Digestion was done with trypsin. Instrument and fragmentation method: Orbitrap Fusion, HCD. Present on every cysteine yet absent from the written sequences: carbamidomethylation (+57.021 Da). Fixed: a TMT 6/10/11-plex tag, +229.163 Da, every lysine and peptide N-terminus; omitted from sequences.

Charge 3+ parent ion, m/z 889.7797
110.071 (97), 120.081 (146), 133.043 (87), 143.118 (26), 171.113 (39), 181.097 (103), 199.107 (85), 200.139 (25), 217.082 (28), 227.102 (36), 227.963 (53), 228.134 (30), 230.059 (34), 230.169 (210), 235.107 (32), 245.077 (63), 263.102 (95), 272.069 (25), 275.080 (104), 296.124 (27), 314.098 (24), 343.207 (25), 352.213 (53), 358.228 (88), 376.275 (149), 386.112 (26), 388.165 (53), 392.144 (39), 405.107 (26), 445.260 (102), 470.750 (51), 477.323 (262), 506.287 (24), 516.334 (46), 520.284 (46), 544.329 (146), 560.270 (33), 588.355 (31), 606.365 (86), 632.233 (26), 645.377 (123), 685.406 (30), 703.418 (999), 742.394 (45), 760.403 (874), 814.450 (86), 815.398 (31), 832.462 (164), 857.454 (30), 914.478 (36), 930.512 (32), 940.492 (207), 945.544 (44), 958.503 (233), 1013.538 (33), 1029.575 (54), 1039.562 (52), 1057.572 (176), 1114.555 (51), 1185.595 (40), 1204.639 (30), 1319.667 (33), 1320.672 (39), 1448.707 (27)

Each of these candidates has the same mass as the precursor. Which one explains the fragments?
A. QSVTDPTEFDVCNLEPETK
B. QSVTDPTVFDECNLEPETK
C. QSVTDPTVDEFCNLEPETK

Best fit: B
Ion matches (b and y): 15 for A, 18 for B and 16 for C.

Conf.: high
Ion assignments: 703.418 y4; 760.403 b5; 477.323 y2; 958.503 b7; 230.169 cleaved tag; 940.492 b7-H2O; 1057.572 b8; 832.462 y5; 376.275 y1; 120.081 Imm-F; 544.329 b3; 645.377 b4; 275.080 internal CN; 181.097 internal PT-H2O; 445.260 b2; 263.102 internal FD; 358.228 b1; 133.043 Imm-C(cam); 814.450 y5-H2O; 606.365 y3; 199.107 internal PT; 245.077 internal DE; 1029.575 a8; 388.165 internal CNL; 352.213 y4 2+; 1039.562 b8-H2O; 516.334 a3; 742.394 b5-H2O; 945.544 y6; 392.144 internal FDE; 171.113 internal PT-CO; 1320.672 b10 isotope; 227.102 internal EP; 560.270 internal PTVFD; 1319.667 b10; 930.512 a7; 235.107 internal FD-CO; 588.355 y3-H2O; 228.134 internal NL; 685.406 y4-H2O; 1204.639 b9; 857.454 b6; 217.082 internal TD; 1448.707 b11; 405.107 internal DEC; 200.139 internal NL-CO; 343.207 y4-H2O 2+